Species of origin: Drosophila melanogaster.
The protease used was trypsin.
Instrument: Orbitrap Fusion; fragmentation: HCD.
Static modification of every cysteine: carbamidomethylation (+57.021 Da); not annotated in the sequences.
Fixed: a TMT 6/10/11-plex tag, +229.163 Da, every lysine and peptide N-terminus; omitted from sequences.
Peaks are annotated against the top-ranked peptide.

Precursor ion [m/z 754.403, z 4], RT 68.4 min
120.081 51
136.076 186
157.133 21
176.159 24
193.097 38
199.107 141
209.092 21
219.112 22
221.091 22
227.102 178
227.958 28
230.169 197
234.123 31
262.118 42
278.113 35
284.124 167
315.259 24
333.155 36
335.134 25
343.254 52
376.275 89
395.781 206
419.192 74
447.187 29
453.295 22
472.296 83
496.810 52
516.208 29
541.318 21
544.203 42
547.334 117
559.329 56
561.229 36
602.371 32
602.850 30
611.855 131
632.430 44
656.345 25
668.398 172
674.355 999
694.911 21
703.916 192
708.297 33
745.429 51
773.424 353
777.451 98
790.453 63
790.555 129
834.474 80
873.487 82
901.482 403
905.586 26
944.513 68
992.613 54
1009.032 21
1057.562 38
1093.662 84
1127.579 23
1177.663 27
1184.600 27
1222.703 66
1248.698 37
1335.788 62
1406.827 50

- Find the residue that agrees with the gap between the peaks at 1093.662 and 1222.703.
  Here the gap is 129.041, a match for glutamate (E) with its residue mass of 129.043.

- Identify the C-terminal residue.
  Lysine (K)

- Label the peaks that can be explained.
  - y1 +K, 376.275
- y3 +GK, 790.555
- y3++, 395.781
- y4 +D, 905.586
- y4++, 453.295
- y5 +S, 992.613
- y5++, 496.810
- y6 +T, 1093.662
- y6++, 547.334
- y7 +E, 1222.703
- y7++, 611.855
- y8 +L, 1335.788
- y8++, 668.398
- y9 +A, 1406.827
- y9++, 703.916
- y10++ +F, 777.451
- y11++ +N, 834.474
- y13++ +GY, 944.513
- y14++ +E, 1009.032
- y15++ +P, 1057.562
- b1 +L, 343.254
- b2 +E, 472.296
- b3 +S, 559.329
- b4 +D, 674.355
- b5 +V, 773.424
- b6 +Q, 901.482
- b8 +PE, 1127.579
- b9 +G, 1184.600
- y7-H2O++, 602.850
- y9-H2O++, 694.911
- b3-H2O, 541.318
- b4-H2O, 656.345
- a1, 315.259
- a5, 745.429
- a6, 873.487
- internal GY-CO, 193.097
- internal PE-CO, 199.107
- internal PE-H2O, 209.092
- internal FA, 219.112
- internal GY, 221.091
- internal PE, 227.102
- internal NF-CO, 234.123
- internal NF, 262.118
- internal YN, 278.113
- internal PEG, 284.124
- internal NFA, 333.155
- internal GYN, 335.134
- internal PEGY, 447.187
- internal PEGYN, 561.229
- internal PEGYNF, 708.297
- Imm-F, 120.081
- Imm-Y, 136.076
- whole tag, 230.169

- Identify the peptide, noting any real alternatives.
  {"LESDVQPEGYNFALETSDGKK": "very high"}

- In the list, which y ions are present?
  y1, y3, y4, y5, y6, y7, y8, y9, y10, y11, y13, y14 and y15.

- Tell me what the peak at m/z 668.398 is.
  Ion y8++ is the peak at m/z 668.398: the last 8 residues (LETSDGKK), charge 2+.

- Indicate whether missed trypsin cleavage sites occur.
  1, namely after K20.

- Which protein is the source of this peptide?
  Cuticle protein DCP2 (Lcp65Ac, P92181), residues 31 to 51.